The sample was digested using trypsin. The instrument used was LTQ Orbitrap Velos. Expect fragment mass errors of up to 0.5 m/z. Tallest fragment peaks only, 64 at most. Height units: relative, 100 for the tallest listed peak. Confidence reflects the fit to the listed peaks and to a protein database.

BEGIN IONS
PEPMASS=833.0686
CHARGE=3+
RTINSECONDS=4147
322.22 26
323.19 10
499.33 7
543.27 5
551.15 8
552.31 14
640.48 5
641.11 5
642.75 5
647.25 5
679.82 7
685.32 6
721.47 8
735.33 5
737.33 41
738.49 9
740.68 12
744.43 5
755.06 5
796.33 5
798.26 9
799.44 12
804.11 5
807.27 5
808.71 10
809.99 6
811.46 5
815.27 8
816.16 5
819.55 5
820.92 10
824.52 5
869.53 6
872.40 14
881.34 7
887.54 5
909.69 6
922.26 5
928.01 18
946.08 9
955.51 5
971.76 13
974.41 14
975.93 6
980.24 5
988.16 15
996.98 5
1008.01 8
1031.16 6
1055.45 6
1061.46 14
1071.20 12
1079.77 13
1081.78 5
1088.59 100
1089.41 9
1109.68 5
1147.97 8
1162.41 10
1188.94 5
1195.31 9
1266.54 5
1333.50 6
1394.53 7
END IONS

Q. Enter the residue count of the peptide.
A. Peptide length = 21 residues.

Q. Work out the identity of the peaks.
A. 322.22: y(2) +FR, 551.15: y(4) +ND, 737.33: y(5) +W, 1195.31: y(9), 1266.54: y(10) +A, 1394.53: y(11) +Q, 1147.97: y(19)(2+), 799.44: y(20)(3+) +T, 552.31: b(10)(2+), 824.52: b(15)(2+), 974.41: b(17)(2+) +IW, 1088.59: b(19)(2+) +ND, 1162.41: b(20)(2+) +F, 815.27: b(15)-18(2+), 872.40: b(16)-17(2+) or b(16)-18(2+), 1079.77: b(19)-18(2+) or b(19)-17(2+), 738.49: y(5) isotope

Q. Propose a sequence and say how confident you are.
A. TTSEEKKALDQASEEIWNDFR
P(correct): 0.99